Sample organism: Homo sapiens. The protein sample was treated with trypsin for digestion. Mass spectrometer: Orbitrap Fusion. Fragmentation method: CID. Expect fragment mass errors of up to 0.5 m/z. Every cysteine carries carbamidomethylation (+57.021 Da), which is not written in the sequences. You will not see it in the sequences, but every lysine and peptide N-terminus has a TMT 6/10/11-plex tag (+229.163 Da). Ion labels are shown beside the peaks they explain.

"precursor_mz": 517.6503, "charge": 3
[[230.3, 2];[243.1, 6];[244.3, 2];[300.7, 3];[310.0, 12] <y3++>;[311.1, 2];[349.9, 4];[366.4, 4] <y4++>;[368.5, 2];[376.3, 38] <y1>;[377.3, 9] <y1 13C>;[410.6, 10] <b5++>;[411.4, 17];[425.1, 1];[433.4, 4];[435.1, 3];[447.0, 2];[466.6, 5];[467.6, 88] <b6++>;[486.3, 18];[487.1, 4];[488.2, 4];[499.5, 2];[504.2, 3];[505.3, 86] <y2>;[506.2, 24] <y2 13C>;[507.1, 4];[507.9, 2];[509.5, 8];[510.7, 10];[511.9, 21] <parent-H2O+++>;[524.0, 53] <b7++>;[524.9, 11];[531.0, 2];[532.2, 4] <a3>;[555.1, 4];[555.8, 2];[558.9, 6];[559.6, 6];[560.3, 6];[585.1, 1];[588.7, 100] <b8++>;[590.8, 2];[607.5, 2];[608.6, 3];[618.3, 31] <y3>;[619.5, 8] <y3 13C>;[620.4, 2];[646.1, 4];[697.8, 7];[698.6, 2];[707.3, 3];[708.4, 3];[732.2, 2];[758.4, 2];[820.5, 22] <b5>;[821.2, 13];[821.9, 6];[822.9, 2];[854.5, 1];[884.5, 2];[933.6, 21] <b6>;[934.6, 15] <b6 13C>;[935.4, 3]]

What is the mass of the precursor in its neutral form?
Neutral mass: 1549.929 Da; formula: (m/z − 1.00728) × 3.

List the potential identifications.
1. CGIFLILEK, probability 0.99